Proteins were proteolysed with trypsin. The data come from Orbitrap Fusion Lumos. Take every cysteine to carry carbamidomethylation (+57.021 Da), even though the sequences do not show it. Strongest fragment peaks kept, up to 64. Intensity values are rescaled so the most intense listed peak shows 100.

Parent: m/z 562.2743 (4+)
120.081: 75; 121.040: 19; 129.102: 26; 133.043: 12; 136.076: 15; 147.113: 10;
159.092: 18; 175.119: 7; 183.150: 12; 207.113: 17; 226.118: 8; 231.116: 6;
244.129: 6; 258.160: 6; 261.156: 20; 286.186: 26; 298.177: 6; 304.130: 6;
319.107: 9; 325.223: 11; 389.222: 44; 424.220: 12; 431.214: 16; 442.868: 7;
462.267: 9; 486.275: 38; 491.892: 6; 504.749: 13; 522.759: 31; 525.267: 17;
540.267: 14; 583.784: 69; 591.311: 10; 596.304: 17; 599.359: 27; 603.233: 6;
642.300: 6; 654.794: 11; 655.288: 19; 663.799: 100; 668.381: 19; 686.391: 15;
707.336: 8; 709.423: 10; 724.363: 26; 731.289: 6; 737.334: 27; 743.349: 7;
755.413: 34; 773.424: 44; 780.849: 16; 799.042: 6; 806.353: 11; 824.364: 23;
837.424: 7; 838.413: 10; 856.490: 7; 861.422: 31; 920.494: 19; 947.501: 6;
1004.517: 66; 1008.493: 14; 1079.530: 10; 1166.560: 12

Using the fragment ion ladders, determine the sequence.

Neutral precursor mass: 2245.068 Da, from m/z 562.2743 at charge 4+.

y series from the C-terminal end, starting value H2O + H+ (19.018):
y1 147.113: +128.095 = K
y2 261.156: +114.043 = N
y3 424.220: +163.064 = Y
y4 525.267: +101.047 = T
y5 596.304: +71.037 = A
y6 724.363: +128.059 = Q
y7 861.422: +137.059 = H
y8 1008.493: +147.071 = F
y9 1079.530: +71.037 = A
y10 1166.560: +87.030 = S
Taking the last y ion from MH+ leaves 1079.52 = residues left unassigned

b-ion ladder, read starting at the N-terminus, from a single proton (1.007):
b(n) 389.222: +388.215 = residues left unassigned
b(n) 486.275: +97.053 = P
b(n) 599.359: +113.084 = L/I
b(n) 686.391: +87.032 = S
b(n) 773.424: +87.033 = S
b(n) 920.494: +147.070 = F

From b 920.494, y 1166.560 and the neutral mass: 160.03 = C(+57.02)

Result: {388.215}PLSSFCSAFHQATYNK, incomplete where a mass is shown. L = Leu or Ile.

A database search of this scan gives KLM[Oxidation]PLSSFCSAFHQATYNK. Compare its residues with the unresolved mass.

- KLM[Oxidation]: calculated 388.214, observed 388.215
The whole peptide comes to 2245.066 Da, against 2245.068 measured.

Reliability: high
Labelled peaks: 147.113 (y1), 261.156 (y2), 424.220 (y3), 525.267 (y4), 596.304 (y5), 724.363 (y6), 861.422 (y7), 431.214 (y7 2+), 1008.493 (y8), 504.749 (y8 2+), 1079.530 (y9), 540.267 (y9 2+), 1166.560 (y10), 583.784 (y10 2+), 663.799 (y11 2+), 442.868 (y11 3+), 737.334 (y12 2+), 491.892 (y12 3+), 780.849 (y13 2+), 824.364 (y14 2+), 389.222 (b3), 486.275 (b4), 599.359 (b5), 686.391 (b6), 773.424 (b7), 920.494 (b8), 129.102 (y1-H2O), 244.129 (y2-NH3), 707.336 (y6-NH3), 654.794 (y11-H2O 2+), 655.288 (y11-NH3 2+), 325.223 (b3-CH4SO), 668.381 (b6-H2O), 709.423 (b7-CH4SO), 755.413 (b7-H2O), 856.490 (b8-CH4SO), 298.177 (int PLS), 319.107 (int CSA), 120.081 (immonium F), 133.043 (immonium C(cam)), 136.076 (immonium Y)